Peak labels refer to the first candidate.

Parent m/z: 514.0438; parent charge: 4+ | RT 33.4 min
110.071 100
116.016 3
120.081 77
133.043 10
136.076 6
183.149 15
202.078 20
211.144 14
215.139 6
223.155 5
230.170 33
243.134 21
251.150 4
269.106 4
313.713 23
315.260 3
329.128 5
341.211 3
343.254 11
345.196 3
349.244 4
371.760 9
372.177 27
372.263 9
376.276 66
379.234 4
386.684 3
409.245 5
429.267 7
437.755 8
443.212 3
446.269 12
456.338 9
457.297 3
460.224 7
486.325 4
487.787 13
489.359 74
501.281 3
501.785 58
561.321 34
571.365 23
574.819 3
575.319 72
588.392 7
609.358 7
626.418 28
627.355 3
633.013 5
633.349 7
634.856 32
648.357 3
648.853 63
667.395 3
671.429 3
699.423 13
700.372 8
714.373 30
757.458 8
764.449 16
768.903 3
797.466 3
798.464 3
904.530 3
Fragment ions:
  376.276 y1 +K[TMT6plex]
  489.359 y2 +L
  626.418 y3 +H
  313.713 y3++
  757.458 y4 +M
  379.234 y4++
  904.530 y5 +F
  797.466 y9++
  345.196 b1 +[TMT6plex]-D
  460.224 b2 +D
  409.245 b3++ +K[TMT6plex]
  437.755 b4++ +G
  501.785 b5++ +Q
  575.319 b6++ +F
  648.853 b7++ +F
  714.373 b8++ +M
  223.155 HL-CO internal
  251.150 HL internal
  269.106 MH internal
  110.071 Imm-H
  120.081 Imm-F
  230.170 cleaved tag
ID: [TMT6plex]-DDK[TMT6plex]GQFFMHLK[TMT6plex]
ID confidence: 0.99
PTMs: a TMT 6/10/11-plex tag on the N-terminus, a TMT 6/10/11-plex tag on K3 and a TMT 6/10/11-plex tag on K11
Molecular formula: C86[13C]12H152N19[15N]3O23S
Calculated mass: 2052.1435 Da
Explained intensity: 63%
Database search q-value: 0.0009
Peptide ends: one end was not made by the enzyme
Order not fixed by the main ion series: none

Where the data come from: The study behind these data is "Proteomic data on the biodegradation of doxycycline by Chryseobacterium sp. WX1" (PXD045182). Species sampled: Chryseobacterium sp. P567. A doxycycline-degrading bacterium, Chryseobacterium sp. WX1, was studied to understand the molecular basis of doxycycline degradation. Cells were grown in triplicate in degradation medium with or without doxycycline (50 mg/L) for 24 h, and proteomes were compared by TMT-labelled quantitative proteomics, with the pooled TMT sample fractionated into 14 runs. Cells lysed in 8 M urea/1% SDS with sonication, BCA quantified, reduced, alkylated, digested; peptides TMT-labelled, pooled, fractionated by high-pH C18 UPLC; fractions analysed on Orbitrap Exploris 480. The sample: strain: WX1; material: cells; time: 24 h; medium: doxycycline degradation medium. Digest: trypsin. Recorded with HCD fragmentation (instrument: Orbitrap Exploris 480).